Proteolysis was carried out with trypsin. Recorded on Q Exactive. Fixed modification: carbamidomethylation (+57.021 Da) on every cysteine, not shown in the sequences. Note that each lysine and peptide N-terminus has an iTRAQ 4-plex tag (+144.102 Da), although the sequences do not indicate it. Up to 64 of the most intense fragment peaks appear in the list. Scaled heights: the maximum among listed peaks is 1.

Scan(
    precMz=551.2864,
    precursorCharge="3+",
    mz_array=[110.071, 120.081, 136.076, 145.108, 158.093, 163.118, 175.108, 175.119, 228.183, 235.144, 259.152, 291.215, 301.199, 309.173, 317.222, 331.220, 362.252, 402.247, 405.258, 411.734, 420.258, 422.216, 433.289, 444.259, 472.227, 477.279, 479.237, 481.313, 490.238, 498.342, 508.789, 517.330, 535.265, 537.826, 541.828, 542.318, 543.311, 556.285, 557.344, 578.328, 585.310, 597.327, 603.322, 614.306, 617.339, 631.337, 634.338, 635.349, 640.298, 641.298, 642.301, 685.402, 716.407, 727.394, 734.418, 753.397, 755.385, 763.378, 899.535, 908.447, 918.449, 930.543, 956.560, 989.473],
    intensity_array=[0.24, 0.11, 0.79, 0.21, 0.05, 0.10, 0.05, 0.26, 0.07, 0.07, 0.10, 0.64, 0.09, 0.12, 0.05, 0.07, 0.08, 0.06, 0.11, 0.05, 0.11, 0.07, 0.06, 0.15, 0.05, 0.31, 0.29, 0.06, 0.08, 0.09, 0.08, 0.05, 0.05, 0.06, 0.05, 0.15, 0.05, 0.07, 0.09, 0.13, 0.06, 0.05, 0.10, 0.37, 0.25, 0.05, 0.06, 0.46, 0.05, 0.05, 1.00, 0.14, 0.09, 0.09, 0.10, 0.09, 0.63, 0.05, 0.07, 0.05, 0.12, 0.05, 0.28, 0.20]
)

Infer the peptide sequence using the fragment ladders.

The precursor ion at m/z 551.2864 carries charge 3+, so its neutral mass is 1650.837 Da.

y-ion series, C-terminus onward, starting at 19.018 (water plus a proton):
y1 291.215: +272.197 = K(+144.10)
y2 420.258: +129.043 = E
y3 477.279: +57.021 = G
y4 578.328: +101.049 = T
y5 635.349: +57.021 = G
y6 734.418: +99.069 = V
Delta (MH+ - last y): 917.43 = a gap, not read here

Here is the b series, read from the N-terminus and starting from a proton (1.007):
b1 259.152: +258.145 = N with the terminal +144.10
b2 422.216: +163.064 = Y
b3 479.237: +57.021 = G
b4 642.301: +163.064 = Y
b5 755.385: +113.084 = L/I
b6 918.449: +163.064 = Y

The peptide in the match is NYGYIYVGTGEK, at 1650.850 Da by calculation. Note that the steps do not separate L from I.

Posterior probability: 0.90
Fragment ions: y1 = 291.215; y2 = 420.258; y3 = 477.279; y4 = 578.328; y5 = 635.349; y6 = 734.418; b1 = 259.152; b2 = 422.216; b3 = 479.237; b4 = 642.301; b5 = 755.385; b6 = 918.449; y2-H2O = 402.247; y5-H2O = 617.339; y5-H2O++ = 309.173; y6-H2O = 716.407; a4 = 614.306; a5 = 727.394; Imm-Y = 136.076; whole tag = 145.108